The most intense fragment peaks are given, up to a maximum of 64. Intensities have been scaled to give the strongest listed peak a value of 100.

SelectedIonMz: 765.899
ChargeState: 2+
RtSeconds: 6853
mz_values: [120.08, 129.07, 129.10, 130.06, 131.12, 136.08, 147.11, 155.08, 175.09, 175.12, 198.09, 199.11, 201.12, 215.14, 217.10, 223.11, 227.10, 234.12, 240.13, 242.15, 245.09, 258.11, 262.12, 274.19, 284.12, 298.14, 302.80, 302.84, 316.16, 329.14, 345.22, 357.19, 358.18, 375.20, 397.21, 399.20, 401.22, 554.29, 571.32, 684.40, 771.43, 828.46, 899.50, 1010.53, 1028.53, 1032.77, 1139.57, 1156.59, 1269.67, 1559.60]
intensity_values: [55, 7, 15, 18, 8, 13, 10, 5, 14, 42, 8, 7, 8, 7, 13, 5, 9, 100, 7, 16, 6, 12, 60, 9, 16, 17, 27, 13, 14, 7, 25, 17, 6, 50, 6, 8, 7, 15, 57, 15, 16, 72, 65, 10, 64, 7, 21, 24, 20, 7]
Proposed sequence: NFLQEAGSLPEAVR
How sure: high, 99%
Formula: C67H107N19O22; Theoretical neutral mass: 1529.7838 Da; Protein match: 3-methyl-2-oxobutanoate hydroxymethyltransferase (panB, B4EUD3); Position in protein: 231-244; Observed mass: 1529.783 Da; Order not fixed by the main ion series: N1-F2, P10-E11
Ion assignments: a2+ = 234.12 | y8+ = 828.46 | y9+ = 899.50 | y10+ = 1028.53 | b2+ = 262.12 | y5+ = 571.32 | immonium F = 120.08 | b3+ = 375.20 | y1+ = 175.12 | y3+ = 345.22 | y11+ = 1156.59 | y11-NH3+ = 1139.57 | y12+ = 1269.67 | internal-PEA = 298.14 | b3-H2O+ = 357.19 | y7+ = 771.43 | internal-LQ = 242.15 | y6+ = 684.40 | y5-NH3+ = 554.29 | internal-QE = 258.11 | y10-H2O+ = 1010.53 | internal-PE = 227.10 | y2+ = 274.19 | internal-SL = 201.12 | internal-AG = 129.07 | internal-QEA = 329.14 | internal-PE-CO = 199.11 | b2-NH3+ = 245.09 | b3-NH3+ = 358.18

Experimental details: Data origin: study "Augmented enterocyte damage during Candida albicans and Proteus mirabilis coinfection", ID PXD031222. The study's record names Candida albicans and Proteus mirabilis HI4320. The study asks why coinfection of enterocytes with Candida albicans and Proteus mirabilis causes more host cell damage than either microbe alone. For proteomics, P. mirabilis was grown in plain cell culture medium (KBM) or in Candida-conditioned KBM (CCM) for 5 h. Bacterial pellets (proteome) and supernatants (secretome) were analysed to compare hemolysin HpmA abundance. Digest: trypsin. MS instrument: Q Exactive HF.